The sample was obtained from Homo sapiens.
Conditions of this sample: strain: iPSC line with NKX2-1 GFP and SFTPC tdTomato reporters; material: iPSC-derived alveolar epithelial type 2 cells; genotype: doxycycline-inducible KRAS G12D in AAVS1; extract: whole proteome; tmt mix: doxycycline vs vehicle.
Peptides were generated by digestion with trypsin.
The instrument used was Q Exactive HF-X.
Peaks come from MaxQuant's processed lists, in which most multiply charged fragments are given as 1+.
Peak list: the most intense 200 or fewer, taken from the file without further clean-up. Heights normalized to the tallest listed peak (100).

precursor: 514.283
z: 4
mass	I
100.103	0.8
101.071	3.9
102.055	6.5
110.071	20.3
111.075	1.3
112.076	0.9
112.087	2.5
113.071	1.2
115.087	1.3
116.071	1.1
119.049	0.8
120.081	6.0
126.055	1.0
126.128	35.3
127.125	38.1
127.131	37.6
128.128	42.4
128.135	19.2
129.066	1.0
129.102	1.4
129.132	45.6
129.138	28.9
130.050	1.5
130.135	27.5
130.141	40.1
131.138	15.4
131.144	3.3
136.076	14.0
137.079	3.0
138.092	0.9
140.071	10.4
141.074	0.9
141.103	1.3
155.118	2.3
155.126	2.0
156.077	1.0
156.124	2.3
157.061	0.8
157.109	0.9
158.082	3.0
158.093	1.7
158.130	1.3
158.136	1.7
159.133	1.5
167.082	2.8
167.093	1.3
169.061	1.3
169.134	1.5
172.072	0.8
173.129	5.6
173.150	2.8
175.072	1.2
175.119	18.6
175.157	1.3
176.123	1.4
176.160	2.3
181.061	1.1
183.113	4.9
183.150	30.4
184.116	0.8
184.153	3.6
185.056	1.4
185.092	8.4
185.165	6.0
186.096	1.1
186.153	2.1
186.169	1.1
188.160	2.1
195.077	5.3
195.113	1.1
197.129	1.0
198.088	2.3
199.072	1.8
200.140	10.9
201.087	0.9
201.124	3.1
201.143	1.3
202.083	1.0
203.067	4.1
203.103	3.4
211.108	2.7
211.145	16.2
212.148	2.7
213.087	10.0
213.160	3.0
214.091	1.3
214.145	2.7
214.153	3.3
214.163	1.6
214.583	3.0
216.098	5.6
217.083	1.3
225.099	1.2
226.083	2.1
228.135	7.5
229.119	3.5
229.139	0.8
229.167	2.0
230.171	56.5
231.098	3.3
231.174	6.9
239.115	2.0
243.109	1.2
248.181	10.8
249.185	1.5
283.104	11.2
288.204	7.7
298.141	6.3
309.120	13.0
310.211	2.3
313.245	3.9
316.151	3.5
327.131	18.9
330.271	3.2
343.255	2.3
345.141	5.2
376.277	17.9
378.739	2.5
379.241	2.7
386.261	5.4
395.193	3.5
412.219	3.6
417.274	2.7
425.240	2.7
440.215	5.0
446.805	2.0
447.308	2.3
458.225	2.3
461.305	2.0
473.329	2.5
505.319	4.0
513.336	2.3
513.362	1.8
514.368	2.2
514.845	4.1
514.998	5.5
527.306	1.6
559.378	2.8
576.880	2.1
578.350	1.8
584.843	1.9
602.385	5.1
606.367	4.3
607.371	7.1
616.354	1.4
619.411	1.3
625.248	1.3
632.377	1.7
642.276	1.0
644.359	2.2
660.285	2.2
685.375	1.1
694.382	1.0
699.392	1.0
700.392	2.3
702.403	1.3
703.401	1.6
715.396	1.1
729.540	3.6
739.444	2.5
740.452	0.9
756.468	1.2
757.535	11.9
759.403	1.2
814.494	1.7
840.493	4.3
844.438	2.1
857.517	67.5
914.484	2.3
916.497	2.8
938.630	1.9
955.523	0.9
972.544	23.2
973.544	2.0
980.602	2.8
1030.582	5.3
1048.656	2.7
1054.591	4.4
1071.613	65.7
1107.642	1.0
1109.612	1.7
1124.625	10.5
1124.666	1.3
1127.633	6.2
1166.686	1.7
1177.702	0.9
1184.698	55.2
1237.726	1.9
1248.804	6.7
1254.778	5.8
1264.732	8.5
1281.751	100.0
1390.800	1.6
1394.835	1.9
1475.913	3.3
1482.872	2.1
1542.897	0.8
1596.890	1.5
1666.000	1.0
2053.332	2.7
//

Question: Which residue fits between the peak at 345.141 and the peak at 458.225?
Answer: Gap 113.084: leucine or isoleucine (L/I), residue mass 113.084.

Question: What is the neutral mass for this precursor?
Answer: With 1.00728 as the proton mass, (m/z − 1.00728) × 4 = 2053.103 Da.

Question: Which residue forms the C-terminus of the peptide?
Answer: Arginine, written R.

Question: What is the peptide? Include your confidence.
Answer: ETNLDSLPLVDTHSK[TMT6plex]R
Posterior probability: 99%
Not ruled out: none in contention

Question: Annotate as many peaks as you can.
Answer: 102.055 a1+, 110.071 imm. H, 111.075 imm. H 13C, 112.087 imm. R-NH3, 126.128 reporter ion, 127.125 reporter ion, 127.131 reporter ion, 128.128 reporter ion, 128.135 reporter ion, 129.132 reporter ion, 129.138 reporter ion, 130.135 reporter ion, 130.141 reporter ion, 131.138 reporter ion, 131.144 reporter ion, 157.109 y1-H2O+, 158.093 y1-NH3+, 173.129 int(SL-CO), 175.072 int(DS-CO), 175.119 y1+, 176.123 y1+ 13C, 183.113 int(SL-H2O), 183.150 int(LP-CO), 184.116 int(SL-H2O) 13C, 184.153 int(LP-CO) 13C, 185.056 int(DS-H2O), 185.165 int(LV-CO), 186.169 int(LV-CO) 13C, 198.088 int(TN-H2O), 199.072 int(DT-H2O), 200.140 int(NL-CO), 201.124 int(SL), 201.143 int(NL-CO) 13C, 203.067 int(DS), 203.103 a2+, 211.145 int(LP), 212.148 int(LP) 13C, 213.087 b2-H2O+, 213.160 int(LV), 214.091 b2-H2O+ 13C, 216.098 int(TN), 217.083 int(DT), 225.099 int(HS), 228.135 int(NL), 229.119 int(LD), 229.139 int(NL) 13C, 230.171 tag ion, 231.098 b2+, 231.174 tag ion 13C, 239.115 int(TH), 298.141 int(LDS-H2O), 310.211 y3++, 316.151 int(LDS), 327.131 b3-H2O+, 345.141 b3+, 378.739 y4++, 425.240 int(PLVD), 440.215 b4-H2O+, 458.225 b4+, 514.368 y2-H2O+, 527.306 y7-H2O++, 602.385 y3-NH3+, 619.411 y3+, 632.377 y9-H2O++, 642.276 b6-H2O+, 660.285 b6+, 685.375 precursor+++, 739.444 y4-NH3+, 740.452 y4-NH3+ 13C, 756.468 y4+, 840.493 y5-NH3+, 857.517 y5+, 955.523 y6-NH3+, 972.544 y6+, 973.544 y6+ 13C, 1054.591 y7-NH3+, 1071.613 y7+, 1166.686 y8-H2O+, 1184.698 y8+, 1264.732 y9-NH3+, 1281.751 y9+, 1394.835 y10+, 1596.890 y12+